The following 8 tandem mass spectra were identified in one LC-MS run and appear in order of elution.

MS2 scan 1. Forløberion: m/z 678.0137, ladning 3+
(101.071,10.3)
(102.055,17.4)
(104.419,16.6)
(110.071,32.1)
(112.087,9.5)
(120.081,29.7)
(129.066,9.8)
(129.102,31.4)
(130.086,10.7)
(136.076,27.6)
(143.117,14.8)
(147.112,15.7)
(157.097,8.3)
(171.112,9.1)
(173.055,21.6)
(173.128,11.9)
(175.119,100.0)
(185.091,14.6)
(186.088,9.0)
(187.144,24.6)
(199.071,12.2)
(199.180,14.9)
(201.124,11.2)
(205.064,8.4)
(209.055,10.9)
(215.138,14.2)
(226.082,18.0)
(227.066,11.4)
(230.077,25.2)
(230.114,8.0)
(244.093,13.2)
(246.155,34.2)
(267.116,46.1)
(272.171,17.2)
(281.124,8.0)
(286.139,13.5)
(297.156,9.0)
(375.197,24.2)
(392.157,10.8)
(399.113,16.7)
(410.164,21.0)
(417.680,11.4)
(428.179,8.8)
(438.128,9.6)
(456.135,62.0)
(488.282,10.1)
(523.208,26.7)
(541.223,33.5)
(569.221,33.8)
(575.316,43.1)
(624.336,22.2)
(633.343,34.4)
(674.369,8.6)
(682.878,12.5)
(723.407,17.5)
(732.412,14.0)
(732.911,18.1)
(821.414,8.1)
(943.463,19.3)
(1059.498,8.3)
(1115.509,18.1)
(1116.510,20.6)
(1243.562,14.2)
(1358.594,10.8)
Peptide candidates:
- (-17.03)-QDGDGIVVPAGAVRPGDNRR (0.90)
PTMs: cyclisation to pyroglutamate on the N-terminus
Calculated monoisotopic mass: 2031.0246 Da
Source protein: Molybdopterin molybdenumtransferase (L490_1919, A0ABR4RCQ9)
Measured neutral mass: 2031.019 Da
Labelled peaks:
| m/z | ion |
|---|---|
| 175.12 | y1 |
| 456.14 | b5 |
| 633.34 | y12^2 |
| 569.22 | b6 |
| 541.22 | a6 |
| 230.08 | int. GDG |
| 624.34 | y12-18^2 |
| 732.91 | y14^2 M+1 |
| 723.41 | y14-18^2 |
| 399.11 | b4 |
| 732.41 | y14^2 |
| 286.14 | int. DGI |
| 682.88 | y13^2 |
| 199.07 | a2 |
| 227.07 | b2 |
| 209.06 | b2-18 |
| 101.07 | immonium Q |
| 438.13 | b5-18 |
| 112.09 | immonium R-17 |
| 297.16 | int. PAGA |
| 674.37 | y13-17^2 |

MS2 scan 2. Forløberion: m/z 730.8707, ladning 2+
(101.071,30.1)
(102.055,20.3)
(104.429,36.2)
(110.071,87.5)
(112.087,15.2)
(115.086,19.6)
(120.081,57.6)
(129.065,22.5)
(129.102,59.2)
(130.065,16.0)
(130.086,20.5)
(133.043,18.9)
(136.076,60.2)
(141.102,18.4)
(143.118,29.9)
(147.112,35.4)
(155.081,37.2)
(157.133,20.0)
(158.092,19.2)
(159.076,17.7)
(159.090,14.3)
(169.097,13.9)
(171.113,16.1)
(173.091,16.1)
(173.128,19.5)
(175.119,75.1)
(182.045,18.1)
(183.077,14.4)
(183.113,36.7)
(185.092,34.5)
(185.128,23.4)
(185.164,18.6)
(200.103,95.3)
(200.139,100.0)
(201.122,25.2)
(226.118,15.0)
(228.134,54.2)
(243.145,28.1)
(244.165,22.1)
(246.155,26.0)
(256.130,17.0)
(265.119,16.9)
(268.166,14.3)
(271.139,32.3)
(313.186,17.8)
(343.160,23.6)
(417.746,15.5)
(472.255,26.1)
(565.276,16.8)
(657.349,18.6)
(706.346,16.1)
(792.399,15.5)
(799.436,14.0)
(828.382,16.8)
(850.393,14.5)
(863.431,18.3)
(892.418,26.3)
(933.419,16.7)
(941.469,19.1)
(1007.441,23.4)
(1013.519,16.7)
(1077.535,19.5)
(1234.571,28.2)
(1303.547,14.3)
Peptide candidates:
- AGAAIDVAAM(+15.99)QADLK (0.99)
PTMs: oxidation on M10
Calculated monoisotopic mass: 1459.7341 Da
Source protein: Malonyl-CoA synthase (L490_3206, A0ABR4R9R2)
Measured neutral mass: 1459.727 Da
Labelled peaks:
| m/z | ion |
|---|---|
| 200.10 | b3 |
| 129.10 | y1-18 |
| 147.11 | y1 |
| 271.14 | b4 |
| 101.07 | a2 |
| 243.15 | a4 |
| 129.07 | b2 |
| 130.09 | y1-17 |
| 1077.54 | y10 |
| 863.43 | y8 |
| 1013.52 | y10-64 |
| 792.40 | y7 |
Looks chimeric with: NINLDGEAYPEAR (2+), giving y1 175.12, b2 228.13, y2 246.16, y4 472.26, y6 706.35, y8 892.42, y9 1007.44, y11 1234.57

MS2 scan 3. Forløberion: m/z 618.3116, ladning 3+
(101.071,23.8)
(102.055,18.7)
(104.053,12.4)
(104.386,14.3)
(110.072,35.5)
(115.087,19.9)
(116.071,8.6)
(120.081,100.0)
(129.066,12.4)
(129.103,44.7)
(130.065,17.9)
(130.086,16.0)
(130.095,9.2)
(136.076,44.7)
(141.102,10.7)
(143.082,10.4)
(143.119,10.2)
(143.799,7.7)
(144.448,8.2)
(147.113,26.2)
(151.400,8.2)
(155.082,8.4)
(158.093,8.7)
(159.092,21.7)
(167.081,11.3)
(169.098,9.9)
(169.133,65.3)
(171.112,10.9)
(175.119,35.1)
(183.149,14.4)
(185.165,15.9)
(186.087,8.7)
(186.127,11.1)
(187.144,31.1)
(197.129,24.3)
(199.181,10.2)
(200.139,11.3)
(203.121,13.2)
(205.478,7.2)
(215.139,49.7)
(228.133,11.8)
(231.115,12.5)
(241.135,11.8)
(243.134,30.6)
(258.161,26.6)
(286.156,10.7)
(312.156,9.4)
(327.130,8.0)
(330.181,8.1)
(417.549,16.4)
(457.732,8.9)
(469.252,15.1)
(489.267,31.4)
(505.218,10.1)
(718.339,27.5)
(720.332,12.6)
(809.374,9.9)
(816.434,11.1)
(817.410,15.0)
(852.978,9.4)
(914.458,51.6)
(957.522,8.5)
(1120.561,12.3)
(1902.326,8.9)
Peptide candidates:
- WVGAGNGPSIPVDNPSTGK (0.90)
PTMs: none
Calculated monoisotopic mass: 1851.9115 Da
Source protein: Succinate-semialdehyde dehydrogenase [NAD(P)+] (L490_1587, A0ABR4RCX0)
Measured neutral mass: 1851.913 Da
Labelled peaks:
| m/z | ion |
|---|---|
| 914.46 | y9 |
| 129.10 | y1-18 |
| 489.27 | y5 |
| 718.34 | y7 |
| 258.16 | a2 |
| 147.11 | y1 |
| 159.09 | immonium W |
| 130.09 | y1-17 |
| 817.41 | y8 |
| 286.16 | b2 |
| 457.73 | y9^2 |

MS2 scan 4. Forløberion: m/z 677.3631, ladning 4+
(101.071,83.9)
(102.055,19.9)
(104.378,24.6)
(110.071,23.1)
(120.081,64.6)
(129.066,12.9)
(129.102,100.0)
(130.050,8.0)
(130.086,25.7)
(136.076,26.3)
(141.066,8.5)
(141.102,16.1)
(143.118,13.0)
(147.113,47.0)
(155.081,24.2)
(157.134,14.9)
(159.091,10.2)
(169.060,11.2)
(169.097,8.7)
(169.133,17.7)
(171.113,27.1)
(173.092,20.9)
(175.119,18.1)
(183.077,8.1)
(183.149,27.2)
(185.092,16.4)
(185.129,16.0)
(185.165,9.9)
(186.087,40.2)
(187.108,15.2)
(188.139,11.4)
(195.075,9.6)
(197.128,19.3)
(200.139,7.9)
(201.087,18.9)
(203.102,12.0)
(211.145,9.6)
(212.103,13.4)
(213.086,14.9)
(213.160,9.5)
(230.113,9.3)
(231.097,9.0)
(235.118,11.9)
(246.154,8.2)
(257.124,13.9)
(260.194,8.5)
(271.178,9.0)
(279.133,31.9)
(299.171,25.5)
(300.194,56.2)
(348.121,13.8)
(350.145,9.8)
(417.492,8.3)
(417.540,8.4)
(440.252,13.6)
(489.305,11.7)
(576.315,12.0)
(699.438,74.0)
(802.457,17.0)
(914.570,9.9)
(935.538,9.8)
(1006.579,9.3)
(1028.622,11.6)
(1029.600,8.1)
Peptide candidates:
- LGQAETENLM(+15.99)PHDLINSKPISAAIK (0.90)
PTMs: oxidation on M10
Calculated monoisotopic mass: 2705.4058 Da
Source protein: DNA-directed RNA polymerase subunit beta (rpoB, Q7WRD9)
Measured neutral mass: 2705.423 Da
Labelled peaks:
| m/z | ion |
|---|---|
| 129.10 | y1-18 |
| 101.07 | immonium Q |
| 699.44 | y7 |
| 147.11 | y1 |
| 171.11 | b2 |
| 130.09 | y1-17 |
| 299.17 | b3 |
| 110.07 | immonium H |
| 102.06 | immonium E |
| 802.46 | y15^2 |
| 257.12 | int. GQA |
| 440.25 | int. PISAA |
| 212.10 | int. SAA-18 |
| 143.12 | a2 |
| 576.32 | int. PHDLI |
| 489.31 | y5 |
| 1028.62 | y10 |
| 914.57 | y9 |
| 350.15 | int. PHD |
| 230.11 | int. SAA |
| 271.18 | a3 |
| 260.19 | y2 |

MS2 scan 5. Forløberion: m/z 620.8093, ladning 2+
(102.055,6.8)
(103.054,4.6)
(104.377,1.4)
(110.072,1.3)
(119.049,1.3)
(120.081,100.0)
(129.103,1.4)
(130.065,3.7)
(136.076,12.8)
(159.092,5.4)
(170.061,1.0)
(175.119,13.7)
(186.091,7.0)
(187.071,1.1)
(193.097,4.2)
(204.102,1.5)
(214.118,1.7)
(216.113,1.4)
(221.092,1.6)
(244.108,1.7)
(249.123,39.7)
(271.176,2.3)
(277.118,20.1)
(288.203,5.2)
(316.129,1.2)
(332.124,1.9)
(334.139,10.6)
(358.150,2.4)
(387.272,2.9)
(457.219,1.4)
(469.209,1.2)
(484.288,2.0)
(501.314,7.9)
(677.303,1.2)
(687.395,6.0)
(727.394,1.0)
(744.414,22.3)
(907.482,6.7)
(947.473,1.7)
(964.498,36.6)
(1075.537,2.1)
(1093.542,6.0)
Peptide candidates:
- FEGYGWNVIR (0.99)
PTMs: none
Calculated monoisotopic mass: 1239.6037 Da
Source protein: Transketolase (tkt, A0ABR4R9H4)
Measured neutral mass: 1239.604 Da
Labelled peaks:
| m/z | ion |
|---|---|
| 120.08 | immonium F |
| 249.12 | a2 |
| 964.50 | y8 |
| 744.41 | y6 |
| 277.12 | b2 |
| 175.12 | y1 |
| 136.08 | immonium Y |
| 334.14 | b3 |
| 501.31 | y4 |
| 102.06 | immonium E |
| 907.48 | y7 |
| 1093.54 | y9 |
| 687.40 | y5 |
| 159.09 | immonium W |
| 288.20 | y2 |
| 193.10 | int. GY-28 |
| 387.27 | y3 |
| 358.15 | int. GWN |
| 271.18 | y2-17 |
| 1075.54 | y9-18 |
| 484.29 | y4-17 |
| 244.11 | int. GW |
| 947.47 | y8-17 |
| 214.12 | int. NV |
| 221.09 | int. GY |
| 216.11 | int. GW-28 |
| 457.22 | int. GWNV |
| 316.13 | b3-18 |
| 187.07 | int. EG |
| 727.39 | y6-17 |

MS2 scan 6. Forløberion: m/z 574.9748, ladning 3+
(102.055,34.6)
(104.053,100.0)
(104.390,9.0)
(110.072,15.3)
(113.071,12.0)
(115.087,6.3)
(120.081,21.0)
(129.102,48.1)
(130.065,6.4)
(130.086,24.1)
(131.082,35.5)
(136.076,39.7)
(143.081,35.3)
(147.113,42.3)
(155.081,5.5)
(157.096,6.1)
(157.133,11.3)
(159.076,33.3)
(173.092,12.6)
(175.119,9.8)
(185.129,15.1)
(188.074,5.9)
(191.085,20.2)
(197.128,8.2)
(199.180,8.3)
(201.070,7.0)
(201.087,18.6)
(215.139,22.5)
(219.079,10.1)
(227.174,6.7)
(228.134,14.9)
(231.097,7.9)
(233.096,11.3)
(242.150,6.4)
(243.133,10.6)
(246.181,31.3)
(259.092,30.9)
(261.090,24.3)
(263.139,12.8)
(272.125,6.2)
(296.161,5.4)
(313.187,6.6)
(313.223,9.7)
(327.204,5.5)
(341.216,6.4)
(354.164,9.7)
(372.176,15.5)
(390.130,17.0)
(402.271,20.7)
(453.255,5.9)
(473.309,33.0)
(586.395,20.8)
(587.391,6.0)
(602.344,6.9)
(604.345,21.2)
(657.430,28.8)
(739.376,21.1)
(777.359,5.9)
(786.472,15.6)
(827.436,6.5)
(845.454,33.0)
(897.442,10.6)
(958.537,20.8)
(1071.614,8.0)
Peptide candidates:
- MDKVYASAAEALAGVVK (0.90)
PTMs: none
Calculated monoisotopic mass: 1721.9022 Da
Source protein: Coenzyme A transferase subunit (BB3717, A0A0H3LSG7)
Measured neutral mass: 1721.903 Da
Labelled peaks:
| m/z | ion |
|---|---|
| 104.05 | immonium M |
| 129.10 | y1-18 |
| 147.11 | y1 |
| 136.08 | immonium Y |
| 102.06 | immonium E |
| 473.31 | y5 |
| 246.18 | y2 |
| 657.43 | y7 |
| 130.09 | y1-17 |
| 739.38 | b15^2 |
| 586.40 | y6 |
| 402.27 | y4 |
| 786.47 | y8 |
| 228.13 | int. AGV |
| 219.08 | a2 |
| 313.19 | int. ALAG |
| 242.15 | int. LAG |
| 341.22 | int. LAGV |
| 272.13 | int. AAE |
| 777.36 | b7-18 |
| 327.20 | int. AGVV |

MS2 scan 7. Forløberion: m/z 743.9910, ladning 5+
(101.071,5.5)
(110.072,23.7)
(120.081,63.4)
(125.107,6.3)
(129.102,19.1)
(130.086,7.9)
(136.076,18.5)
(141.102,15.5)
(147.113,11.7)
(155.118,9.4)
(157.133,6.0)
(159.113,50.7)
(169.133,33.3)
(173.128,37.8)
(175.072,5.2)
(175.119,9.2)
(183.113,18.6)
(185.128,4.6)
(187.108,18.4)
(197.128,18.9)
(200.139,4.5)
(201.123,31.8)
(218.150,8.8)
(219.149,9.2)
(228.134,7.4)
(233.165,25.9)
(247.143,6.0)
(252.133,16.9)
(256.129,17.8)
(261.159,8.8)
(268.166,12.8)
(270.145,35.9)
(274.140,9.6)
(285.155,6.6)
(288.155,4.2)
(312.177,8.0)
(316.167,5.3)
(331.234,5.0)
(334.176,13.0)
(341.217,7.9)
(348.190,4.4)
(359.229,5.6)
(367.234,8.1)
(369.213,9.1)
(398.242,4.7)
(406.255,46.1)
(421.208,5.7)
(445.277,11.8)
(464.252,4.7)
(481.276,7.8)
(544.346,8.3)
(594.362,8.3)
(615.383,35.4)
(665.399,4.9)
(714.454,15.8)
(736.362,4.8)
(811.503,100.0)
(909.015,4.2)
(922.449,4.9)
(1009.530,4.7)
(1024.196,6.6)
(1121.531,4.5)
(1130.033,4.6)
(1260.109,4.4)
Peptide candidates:
- LSSVFISNTNHEENQPVHLTLKDDSVPVAVNLAK (0.90)
PTMs: none
Calculated monoisotopic mass: 3714.9217 Da
Source protein: Electron transfer flavoprotein-ubiquinone oxidoreductase (L490_3493, A0ABR4RJ61)
Measured neutral mass: 3714.919 Da
Labelled peaks:
| m/z | ion |
|---|---|
| 811.50 | y8 |
| 120.08 | immonium F |
| 159.11 | int. SV-28 |
| 406.26 | y8^2 |
| 173.13 | a2 |
| 270.15 | b3-18 |
| 615.38 | y6 |
| 169.13 | int. PV-28 |
| 201.12 | b2 |
| 233.17 | int. FI-28 |
| 110.07 | immonium H |
| 129.10 | y1-18 |
| 197.13 | int. PV |
| 183.11 | b2-18 |
| 187.11 | int. SV |
| 256.13 | int. SSV-18 |
| 714.45 | y7 |
| 334.18 | int. SVF |
| 268.17 | int. PVA |
| 445.28 | y4 |
| 147.11 | y1 |
| 274.14 | int. SSV |
| 219.15 | int. VF-28 |
| 369.21 | b4-18 |
| 218.15 | y2 |
| 261.16 | int. FI |
| 594.36 | int. PVAVNL |
| 544.35 | y5 |
| 367.23 | int. VPVA |
| 130.09 | y1-17 |
| 481.28 | int. PVAVN |
| 228.13 | int. NL |
| 285.16 | int. AVN |
| 157.13 | int. LA-28 |
| 247.14 | int. VF |
| 421.21 | int. SSVF |
| 101.07 | immonium Q |
| 316.17 | int. SVF-18 |
| 175.07 | int. SS |
| 331.23 | y3 |
| 398.24 | int. AVNL |
| 185.13 | int. LA |
| 200.14 | y2-18 |
| 348.19 | int. FIS |
| 288.16 | b3 |

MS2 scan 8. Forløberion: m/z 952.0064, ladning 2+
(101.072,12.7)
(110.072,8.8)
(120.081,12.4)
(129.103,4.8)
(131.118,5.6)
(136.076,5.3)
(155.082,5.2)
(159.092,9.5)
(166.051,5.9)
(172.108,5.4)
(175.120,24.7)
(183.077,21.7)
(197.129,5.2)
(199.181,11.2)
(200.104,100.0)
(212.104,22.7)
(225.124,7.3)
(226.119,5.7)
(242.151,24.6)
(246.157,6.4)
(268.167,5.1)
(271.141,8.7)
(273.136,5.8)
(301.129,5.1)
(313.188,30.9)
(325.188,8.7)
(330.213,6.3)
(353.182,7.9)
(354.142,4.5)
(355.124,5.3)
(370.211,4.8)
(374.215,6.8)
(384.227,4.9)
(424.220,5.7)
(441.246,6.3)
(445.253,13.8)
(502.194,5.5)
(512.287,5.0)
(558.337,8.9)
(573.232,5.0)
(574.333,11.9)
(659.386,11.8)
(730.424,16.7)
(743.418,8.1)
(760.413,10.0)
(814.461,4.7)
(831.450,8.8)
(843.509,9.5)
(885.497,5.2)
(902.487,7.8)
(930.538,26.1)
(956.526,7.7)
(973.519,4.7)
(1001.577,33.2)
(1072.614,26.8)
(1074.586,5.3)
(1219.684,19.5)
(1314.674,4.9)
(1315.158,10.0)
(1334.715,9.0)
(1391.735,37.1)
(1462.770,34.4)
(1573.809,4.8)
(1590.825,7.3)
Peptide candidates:
- AQLQAGDFAASLATLAQAR (0.99)
PTMs: none
Calculated monoisotopic mass: 1901.9959 Da
Source protein: Glycine--tRNA ligase beta subunit (glyS, A0A0H3LQ89)
Measured neutral mass: 1901.998 Da
Labelled peaks:
| m/z | ion |
|---|---|
| 200.10 | b2 |
| 1391.74 | y14 |
| 1462.77 | y15 |
| 1001.58 | y10 |
| 313.19 | b3 |
| 1072.61 | y11 |
| 930.54 | y9 |
| 175.12 | y1 |
| 242.15 | int. QL |
| 183.08 | b2-17 |
| 1219.68 | y12 |
| 730.42 | y7 |
| 445.25 | y4 |
| 101.07 | immonium Q |
| 120.08 | immonium F |
| 659.39 | y6 |
| 843.51 | y8 |
| 1334.72 | y13 |
| 558.34 | y5 |
| 271.14 | int. AQA |
| 1590.83 | y16 |
| 374.22 | y3 |
| 246.16 | y2 |
| 441.25 | b4 |
| 424.22 | b4-17 |
| 172.11 | a2 |
| 512.29 | b5 |
| 384.23 | int. LAQA |
| 370.21 | int. QLQ |
| 1573.81 | y16-17 |

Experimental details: This one is from Bordetella bronchiseptica. Sample details: material: cells; medium: Stainer-Scholte medium. Protein digestion was performed with trypsin. MS/MS acquired on Q Exactive.